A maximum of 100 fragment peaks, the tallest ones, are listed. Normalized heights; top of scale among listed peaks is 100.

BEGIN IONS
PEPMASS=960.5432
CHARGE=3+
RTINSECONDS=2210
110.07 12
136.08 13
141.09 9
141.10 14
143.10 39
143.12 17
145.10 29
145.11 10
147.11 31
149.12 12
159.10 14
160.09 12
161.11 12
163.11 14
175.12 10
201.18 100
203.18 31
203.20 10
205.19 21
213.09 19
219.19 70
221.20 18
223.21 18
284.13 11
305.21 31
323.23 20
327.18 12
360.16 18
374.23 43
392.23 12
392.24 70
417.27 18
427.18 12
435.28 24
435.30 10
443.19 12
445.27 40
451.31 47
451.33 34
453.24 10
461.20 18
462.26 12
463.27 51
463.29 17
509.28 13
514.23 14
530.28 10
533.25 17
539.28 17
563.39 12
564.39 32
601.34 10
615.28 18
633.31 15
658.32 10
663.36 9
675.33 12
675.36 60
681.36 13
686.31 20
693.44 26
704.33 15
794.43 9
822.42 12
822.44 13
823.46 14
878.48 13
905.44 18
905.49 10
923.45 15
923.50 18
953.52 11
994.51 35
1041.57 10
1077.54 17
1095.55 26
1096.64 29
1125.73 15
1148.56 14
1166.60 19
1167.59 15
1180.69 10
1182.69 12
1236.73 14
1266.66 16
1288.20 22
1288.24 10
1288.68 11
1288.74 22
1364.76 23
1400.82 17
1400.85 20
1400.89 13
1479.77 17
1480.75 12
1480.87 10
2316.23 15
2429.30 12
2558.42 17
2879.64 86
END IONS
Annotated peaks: 284.13 [int APD]; 305.21 [tag ion]; 392.24 [b(1)]; 445.27 [b(2)-H2O]; 451.31 [y(1)]; 461.20 [int PDFT]; 675.36 [b(4)]; 693.44 [y(3)]; 822.44 [b(5)]; 994.51 [b(7)]; 1077.54 [b(8)-H2O]; 1095.55 [b(8)]; 1125.73 [y(4)]; 1166.60 [b(9)]; 1364.76 [b(11)]; 1400.89 [y(7)]; 1479.77 [b(12)]; 2316.23 [b(17)]; 2429.30 [b(18)]; 2879.64 [prec]
Interpretation: (+304.21)-SAPDFTATAVVDGAFK(+304.21)EIK(+304.21), 99%
Modified residues: an iTRAQ 8-plex tag on the N-terminus, an iTRAQ 8-plex tag on K16 and an iTRAQ 8-plex tag on K19
Formula: C110[13C]21H211N30[15N]3O38
Calculated monoisotopic mass: 2878.6208 Da
Error: -4.5 ppm
Intensity explained: 29%
Backbone bonds with an ion: 12 of 18
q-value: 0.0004
Protein's organism: Mus musculus
Residues whose order the peaks leave open: A2-D4, T6-A7, G13-F15

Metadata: Sample from Mus musculus. Experimental condition: material: cultured fibroblast cells; time: 24 h treatment; medium: DMEM with 10% fetal bovine serum; mixed in run: normal NIH-3T3 and Ras-transformed NIH-3T3 cells treated with vehicle (DMSO), geldanamycin, PU-H71 or pochoxime A. The peptides result from digestion with trypsin. The instrument used was TripleTOF 5600.